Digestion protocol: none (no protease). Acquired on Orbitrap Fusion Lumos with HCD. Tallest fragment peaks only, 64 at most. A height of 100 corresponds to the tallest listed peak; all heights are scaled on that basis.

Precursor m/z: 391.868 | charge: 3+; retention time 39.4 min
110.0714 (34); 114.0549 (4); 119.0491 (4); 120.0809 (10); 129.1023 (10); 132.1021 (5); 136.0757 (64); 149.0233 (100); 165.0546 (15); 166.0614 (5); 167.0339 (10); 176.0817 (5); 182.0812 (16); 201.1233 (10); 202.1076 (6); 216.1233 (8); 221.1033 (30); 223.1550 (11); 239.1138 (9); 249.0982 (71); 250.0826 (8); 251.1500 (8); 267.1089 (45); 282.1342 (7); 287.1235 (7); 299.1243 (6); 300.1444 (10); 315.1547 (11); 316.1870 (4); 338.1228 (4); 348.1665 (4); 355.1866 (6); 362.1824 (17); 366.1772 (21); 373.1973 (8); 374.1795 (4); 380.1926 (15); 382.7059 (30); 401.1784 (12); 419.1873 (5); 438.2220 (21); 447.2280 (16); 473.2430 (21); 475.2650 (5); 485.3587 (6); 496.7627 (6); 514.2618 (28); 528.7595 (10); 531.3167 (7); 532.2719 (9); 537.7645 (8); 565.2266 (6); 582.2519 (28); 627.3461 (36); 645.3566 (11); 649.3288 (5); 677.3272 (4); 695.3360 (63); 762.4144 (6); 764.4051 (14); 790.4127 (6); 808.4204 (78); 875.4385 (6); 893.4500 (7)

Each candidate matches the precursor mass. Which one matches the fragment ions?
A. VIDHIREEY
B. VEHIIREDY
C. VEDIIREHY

B, i.e. VEHIIREDY.

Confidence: 0.99
Ions assigned: 110.0714: Imm-H, 136.0757: Imm-Y, 182.0812: y1+, 201.1233: a2+, 362.1824: internal EHI-H2O, 366.1772: b3+, 380.1926: internal EHI, 401.1784: internal RED, 473.2430: y7++, 496.7627: b8++, 514.2618: internal IRED, 528.7595: y8-H2O++, 537.7645: y8++, 565.2266: y4-NH3+, 582.2519: y4+, 677.3272: y5-H2O+, 695.3360: y5+, 790.4127: y6-H2O+, 808.4204: y6+